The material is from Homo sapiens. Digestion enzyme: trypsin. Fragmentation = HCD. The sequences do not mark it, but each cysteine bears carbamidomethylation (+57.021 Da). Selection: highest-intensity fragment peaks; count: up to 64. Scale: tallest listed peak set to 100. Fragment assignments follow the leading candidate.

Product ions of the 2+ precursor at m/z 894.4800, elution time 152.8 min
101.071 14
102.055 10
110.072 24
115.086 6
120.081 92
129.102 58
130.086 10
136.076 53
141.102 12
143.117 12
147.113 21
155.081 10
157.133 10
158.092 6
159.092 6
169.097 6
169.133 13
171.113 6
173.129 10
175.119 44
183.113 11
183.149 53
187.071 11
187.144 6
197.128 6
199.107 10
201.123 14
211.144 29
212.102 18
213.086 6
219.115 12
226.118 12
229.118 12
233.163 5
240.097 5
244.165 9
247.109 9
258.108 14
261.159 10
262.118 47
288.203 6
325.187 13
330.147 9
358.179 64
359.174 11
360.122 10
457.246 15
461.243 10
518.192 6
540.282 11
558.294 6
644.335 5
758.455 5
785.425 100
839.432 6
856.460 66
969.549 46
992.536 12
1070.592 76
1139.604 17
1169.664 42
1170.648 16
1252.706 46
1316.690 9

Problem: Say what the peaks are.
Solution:
- y1, 175.12
- y4, 461.24
- y7, 785.43
- y8, 856.46
- y9, 969.55
- y10, 1070.59
- y11, 1169.66
- y12, 1316.69
- b2, 262.12
- b3, 359.17
- y1-NH3, 158.09
- y8-NH3, 839.43
- y12-CH4SO, 1252.71
- int AP-CO, 141.10
- int AP, 169.10
- int VT-CO, 173.13
- int VT-H2O, 183.11
- int PI-CO, 183.15
- int VT, 201.12
- int PI, 211.14
- int NP, 212.10
- int M(ox)V-CO, 219.12
- int M(ox)V, 247.11
- int NPI, 325.19
- int PIM(ox), 358.18
- int PIM(ox)V, 457.25
- int PIM(ox)VT, 558.29
- immonium Q, 101.07
- immonium F, 120.08

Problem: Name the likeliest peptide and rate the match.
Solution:
1) FNPIM(ox)VTLAPNIQTGR: very high